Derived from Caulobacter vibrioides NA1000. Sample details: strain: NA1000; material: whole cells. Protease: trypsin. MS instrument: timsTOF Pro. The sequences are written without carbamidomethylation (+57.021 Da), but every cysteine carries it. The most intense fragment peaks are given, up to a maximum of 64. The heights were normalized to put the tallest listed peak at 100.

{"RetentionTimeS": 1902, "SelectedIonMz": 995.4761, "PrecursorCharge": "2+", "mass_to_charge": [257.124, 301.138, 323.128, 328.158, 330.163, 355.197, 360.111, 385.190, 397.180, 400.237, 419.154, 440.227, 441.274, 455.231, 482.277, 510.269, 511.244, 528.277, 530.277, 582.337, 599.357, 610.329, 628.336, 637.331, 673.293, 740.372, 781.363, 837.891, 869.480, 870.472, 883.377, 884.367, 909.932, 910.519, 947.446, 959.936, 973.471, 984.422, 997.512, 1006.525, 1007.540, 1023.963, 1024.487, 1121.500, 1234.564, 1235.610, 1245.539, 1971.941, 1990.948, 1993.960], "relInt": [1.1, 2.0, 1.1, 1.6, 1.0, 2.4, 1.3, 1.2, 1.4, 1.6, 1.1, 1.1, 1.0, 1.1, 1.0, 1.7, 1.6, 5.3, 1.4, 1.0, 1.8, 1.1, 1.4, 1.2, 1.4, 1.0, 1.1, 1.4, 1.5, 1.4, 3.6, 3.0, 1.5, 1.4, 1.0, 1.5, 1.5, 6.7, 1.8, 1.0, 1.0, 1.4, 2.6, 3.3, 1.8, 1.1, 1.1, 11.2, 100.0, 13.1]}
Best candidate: TAGAQVVELHTGAYCDAAR (probable, 90%)
Modifications: only the fixed ones
Monoisotopic mass: 1988.9374 Da
Mass error: +0.1 ppm
Intensity explained: 15%
Cleavages seen: 6 of 18
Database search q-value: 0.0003
Cleavage: one end was not made by the enzyme
Peak annotations:
b6-H2O: 510.269
b6-NH3: 511.244
b6: 528.277
b7-NH3: 610.329
y12-H2O++: 673.293
y14++: 781.363
b9: 869.480
y8: 883.377
y9: 984.422
b10: 1006.525
y10: 1121.500
y11: 1234.564